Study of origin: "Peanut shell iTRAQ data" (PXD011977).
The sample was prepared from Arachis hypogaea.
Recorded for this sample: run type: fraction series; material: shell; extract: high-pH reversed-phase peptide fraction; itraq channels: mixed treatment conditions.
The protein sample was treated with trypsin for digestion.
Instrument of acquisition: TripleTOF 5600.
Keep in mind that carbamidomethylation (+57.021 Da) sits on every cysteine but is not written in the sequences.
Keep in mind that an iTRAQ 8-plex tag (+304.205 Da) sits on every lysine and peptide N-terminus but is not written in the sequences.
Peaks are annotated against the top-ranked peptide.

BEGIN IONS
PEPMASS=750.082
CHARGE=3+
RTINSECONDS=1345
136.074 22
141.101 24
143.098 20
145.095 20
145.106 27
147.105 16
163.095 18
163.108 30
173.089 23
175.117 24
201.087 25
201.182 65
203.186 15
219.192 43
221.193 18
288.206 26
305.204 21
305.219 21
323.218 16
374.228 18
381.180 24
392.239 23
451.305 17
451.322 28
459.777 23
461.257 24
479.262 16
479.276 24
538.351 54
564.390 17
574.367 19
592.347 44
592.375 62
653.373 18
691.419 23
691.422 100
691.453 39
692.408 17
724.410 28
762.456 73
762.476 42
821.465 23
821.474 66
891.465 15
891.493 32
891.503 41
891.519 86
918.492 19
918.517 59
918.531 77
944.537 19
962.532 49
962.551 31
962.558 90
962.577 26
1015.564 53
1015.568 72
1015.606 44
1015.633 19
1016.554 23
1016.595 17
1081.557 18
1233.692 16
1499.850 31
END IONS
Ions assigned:
451.32	y1
538.35	y2
653.37	y3
724.41	y4
821.47	y5
918.52	y6
1015.57	y7
392.24	b1
479.28	b2
691.42	b4
762.48	b5
891.50	b6
962.55	b7
1233.69	b10
461.26	b2-H2O
944.54	b7-H2O
Candidate: SSLVAEAVATPPPADSK, secure, 99%
Mods: only the fixed ones | Bonds covered: 13 of 16 | Observed mass: 2247.224 Da